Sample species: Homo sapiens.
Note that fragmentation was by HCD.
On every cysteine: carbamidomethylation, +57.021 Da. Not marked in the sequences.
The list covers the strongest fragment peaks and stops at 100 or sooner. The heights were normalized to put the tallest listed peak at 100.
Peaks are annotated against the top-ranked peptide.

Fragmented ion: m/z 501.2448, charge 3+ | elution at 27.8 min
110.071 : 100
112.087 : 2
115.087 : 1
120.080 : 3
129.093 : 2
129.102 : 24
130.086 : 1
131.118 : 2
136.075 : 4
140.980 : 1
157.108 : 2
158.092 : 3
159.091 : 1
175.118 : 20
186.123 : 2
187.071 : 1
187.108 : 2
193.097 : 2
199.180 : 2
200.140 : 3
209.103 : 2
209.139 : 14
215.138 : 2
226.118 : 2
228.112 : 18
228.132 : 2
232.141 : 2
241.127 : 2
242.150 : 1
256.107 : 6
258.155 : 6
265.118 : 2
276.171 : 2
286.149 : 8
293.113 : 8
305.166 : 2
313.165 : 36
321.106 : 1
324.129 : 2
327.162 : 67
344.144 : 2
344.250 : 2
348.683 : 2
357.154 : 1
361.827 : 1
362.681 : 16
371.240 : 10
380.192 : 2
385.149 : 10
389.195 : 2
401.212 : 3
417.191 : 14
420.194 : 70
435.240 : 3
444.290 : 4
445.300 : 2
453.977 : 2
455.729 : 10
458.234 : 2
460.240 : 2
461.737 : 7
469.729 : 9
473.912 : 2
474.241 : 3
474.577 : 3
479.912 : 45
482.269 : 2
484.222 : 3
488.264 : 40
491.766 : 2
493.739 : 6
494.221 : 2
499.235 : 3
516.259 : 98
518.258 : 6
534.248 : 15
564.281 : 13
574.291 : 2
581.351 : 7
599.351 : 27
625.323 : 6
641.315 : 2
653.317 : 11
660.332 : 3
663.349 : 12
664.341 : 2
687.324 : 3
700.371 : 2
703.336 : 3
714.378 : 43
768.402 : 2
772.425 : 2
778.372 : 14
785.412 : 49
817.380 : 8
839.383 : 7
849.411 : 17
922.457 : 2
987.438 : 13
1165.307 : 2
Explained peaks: 175.118: y1 | 435.240: y3 | 564.281: y4 | 663.349: y5 | 778.372: y6 | 849.411: y7 | 493.739: y8(2+) | 286.149: b2 | 417.191: b3 | 516.259: b4 | 653.317: b5 | 327.162: b5(2+) | 362.681: b6(2+) | 839.383: b7 | 420.194: b7(2+) | 469.729: b8(2+) | 534.248: b9(2+) | 157.108: y1-H2O | 158.092: y1-NH3 | 371.240: y3-CH4SO | 599.351: y5-CH4SO | 714.378: y6-CH4SO | 785.412: y7-CH4SO | 461.737: y8-CH4SO(2+) | 499.235: b4-NH3 | 258.155: a2 | 389.195: a3 | 488.264: a4 | 625.323: a5 | 479.912: precursor-CH4SO(3+) | 187.071: AD internal | 209.103: HA internal | 324.129: HAD internal | 344.144: DVE internal | 110.071: H immonium | 112.087: R-NH3 immonium
Sequence: REMVHADVELM[+15.9949]R
Match confidence: confident
PTMs: oxidation on M11 | Molecular formula: C61H104N20O20S2 | Calculated mass: 1500.7177 Da | Precursor error: -3.4 ppm | Explained intensity: 74% | Backbone bonds with an ion: 9 of 11 | Protein match: GDP-mannose 4,6 dehydratase (GMDS, O60547) | Taxon: Homo sapiens | Measured neutral mass: 1500.713 Da | Order not shown by the fragments: R1-E2, L10-M11